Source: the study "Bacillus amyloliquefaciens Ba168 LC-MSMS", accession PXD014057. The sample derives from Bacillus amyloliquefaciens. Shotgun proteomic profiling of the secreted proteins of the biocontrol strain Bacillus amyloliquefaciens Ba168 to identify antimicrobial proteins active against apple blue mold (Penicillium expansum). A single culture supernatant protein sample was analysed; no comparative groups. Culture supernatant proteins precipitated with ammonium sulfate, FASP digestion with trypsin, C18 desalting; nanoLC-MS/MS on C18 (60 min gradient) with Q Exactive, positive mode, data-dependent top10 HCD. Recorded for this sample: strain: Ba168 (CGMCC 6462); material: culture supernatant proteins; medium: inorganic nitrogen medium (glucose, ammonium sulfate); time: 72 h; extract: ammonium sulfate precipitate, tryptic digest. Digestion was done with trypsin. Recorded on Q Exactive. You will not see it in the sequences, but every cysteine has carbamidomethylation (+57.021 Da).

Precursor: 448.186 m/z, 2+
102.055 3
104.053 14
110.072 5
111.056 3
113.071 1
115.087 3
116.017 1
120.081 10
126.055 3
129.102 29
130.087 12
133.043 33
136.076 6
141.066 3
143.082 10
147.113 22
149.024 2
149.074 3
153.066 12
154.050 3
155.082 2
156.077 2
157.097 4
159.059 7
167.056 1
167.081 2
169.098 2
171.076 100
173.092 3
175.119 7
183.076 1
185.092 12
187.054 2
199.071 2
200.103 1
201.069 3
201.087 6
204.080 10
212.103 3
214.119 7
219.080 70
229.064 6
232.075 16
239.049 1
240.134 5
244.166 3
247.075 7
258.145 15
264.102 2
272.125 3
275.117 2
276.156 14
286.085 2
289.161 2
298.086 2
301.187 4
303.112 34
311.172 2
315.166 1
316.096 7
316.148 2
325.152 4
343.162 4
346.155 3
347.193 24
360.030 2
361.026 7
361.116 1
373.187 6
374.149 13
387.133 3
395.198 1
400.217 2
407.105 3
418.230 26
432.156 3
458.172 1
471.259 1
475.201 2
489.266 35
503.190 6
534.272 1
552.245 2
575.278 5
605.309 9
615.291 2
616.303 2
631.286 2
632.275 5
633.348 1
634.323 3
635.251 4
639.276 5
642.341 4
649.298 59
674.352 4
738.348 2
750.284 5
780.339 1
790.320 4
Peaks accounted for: immonium E 102.06, immonium M 104.05, y1-H2O 129.10, y1-NH3 130.09, immonium C(cam) 133.04, y1 147.11, internal AAA 214.12, a2 219.08, b2-H2O 229.06, b2 247.08, y2-H2O 258.15, internal AAE 272.13, y2 276.16, internal CAA 303.11, y6-H2O++ 316.15, y6++ 325.15, internal AAAE 343.16, y3 347.19, internal CAAA 374.15, y4-H2O 400.22, b3 407.11, y4 418.23, y5-H2O 471.26, y5 489.27, y6-H2O 631.29, y6-NH3 632.28, y6 649.30, y7 780.34
First choice: DMCAAAEK, 0.99
Explained intensity: 55% | Bonds covered: 7 of 7 | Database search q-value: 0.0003 | Neutral mass: 894.357 Da | Order taken from the database: none